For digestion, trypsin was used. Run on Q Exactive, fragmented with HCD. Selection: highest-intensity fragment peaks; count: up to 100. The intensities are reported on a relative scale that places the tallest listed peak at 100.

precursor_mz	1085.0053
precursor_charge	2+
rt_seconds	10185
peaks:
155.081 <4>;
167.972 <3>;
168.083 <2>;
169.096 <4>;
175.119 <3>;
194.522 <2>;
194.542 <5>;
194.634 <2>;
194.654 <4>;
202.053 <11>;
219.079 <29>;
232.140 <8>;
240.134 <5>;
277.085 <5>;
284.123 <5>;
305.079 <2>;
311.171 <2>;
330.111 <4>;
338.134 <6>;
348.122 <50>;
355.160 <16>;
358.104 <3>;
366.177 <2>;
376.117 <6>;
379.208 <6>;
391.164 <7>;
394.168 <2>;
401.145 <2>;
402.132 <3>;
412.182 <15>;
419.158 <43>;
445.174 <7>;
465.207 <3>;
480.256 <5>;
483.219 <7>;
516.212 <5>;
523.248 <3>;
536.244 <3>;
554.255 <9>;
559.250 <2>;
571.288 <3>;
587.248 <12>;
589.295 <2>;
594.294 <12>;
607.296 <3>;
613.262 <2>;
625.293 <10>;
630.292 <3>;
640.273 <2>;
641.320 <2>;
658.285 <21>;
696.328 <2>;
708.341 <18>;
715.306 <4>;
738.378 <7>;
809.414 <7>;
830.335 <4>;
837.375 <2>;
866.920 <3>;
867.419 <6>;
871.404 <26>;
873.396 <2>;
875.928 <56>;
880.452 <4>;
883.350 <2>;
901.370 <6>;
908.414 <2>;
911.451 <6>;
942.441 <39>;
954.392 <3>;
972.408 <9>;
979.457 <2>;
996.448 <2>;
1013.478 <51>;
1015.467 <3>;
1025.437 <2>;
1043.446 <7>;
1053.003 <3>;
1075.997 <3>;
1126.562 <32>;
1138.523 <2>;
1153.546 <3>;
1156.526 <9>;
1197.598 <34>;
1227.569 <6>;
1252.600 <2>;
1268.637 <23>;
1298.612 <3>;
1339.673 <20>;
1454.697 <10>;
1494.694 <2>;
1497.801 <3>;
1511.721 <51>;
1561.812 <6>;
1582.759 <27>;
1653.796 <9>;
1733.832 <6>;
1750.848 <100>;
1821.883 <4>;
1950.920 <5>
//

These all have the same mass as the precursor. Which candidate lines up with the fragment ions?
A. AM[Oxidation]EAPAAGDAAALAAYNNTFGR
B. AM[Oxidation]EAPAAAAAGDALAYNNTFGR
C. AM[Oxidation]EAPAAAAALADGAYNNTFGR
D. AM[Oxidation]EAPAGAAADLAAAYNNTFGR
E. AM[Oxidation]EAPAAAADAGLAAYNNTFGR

A

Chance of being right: 0.99
Assigned peaks: b2-CH4SO+ 155.081, int AP 169.096, y1+ 175.119, b2+ 219.079, y2+ 232.140, int APA 240.134, int M[Oxidation]E 277.085, b3-CH4SO+ 284.123, int APAA 311.171, b3-H2O+ 330.111, b3+ 348.122, b4-CH4SO+ 355.160, y3+ 379.208, a4+ 391.164, b4-H2O+ 401.145, int PAAGD 412.182, b4+ 419.158, int M[Oxidation]EAP 445.174, y4+ 480.256, int PAAGDA 483.219, b5+ 516.212, b6-CH4SO+ 523.248, a6+ 559.250, b6+ 587.248, y5+ 594.294, a7+ 630.292, b7-H2O+ 640.273, b7+ 658.285, y6+ 708.341, b8+ 715.306, b9+ 830.335, b10-CH4SO+ 837.375, y18-H2O++ 866.920, y18-NH3++ 867.419, y7+ 871.404, y18++ 875.928, b10+ 901.370, b11-CH4SO+ 908.414, y19++ 911.451, y8+ 942.441, b11-H2O+ 954.392, b11+ 972.408, y9-NH3+ 996.448, y9+ 1013.478, b12-H2O+ 1025.437, b12+ 1043.446, precursor-CH4SO++ 1053.003, precursor-H2O++ 1075.997, y10+ 1126.562, b13-H2O+ 1138.523, b13+ 1156.526, y11+ 1197.598, b14+ 1227.569, y12+ 1268.637, b15+ 1298.612, y13+ 1339.673, y14+ 1454.697, y15-NH3+ 1494.694, y15+ 1511.721, y16+ 1582.759, y17+ 1653.796, y18-NH3+ 1733.832, y18+ 1750.848, y19+ 1821.883, y20+ 1950.920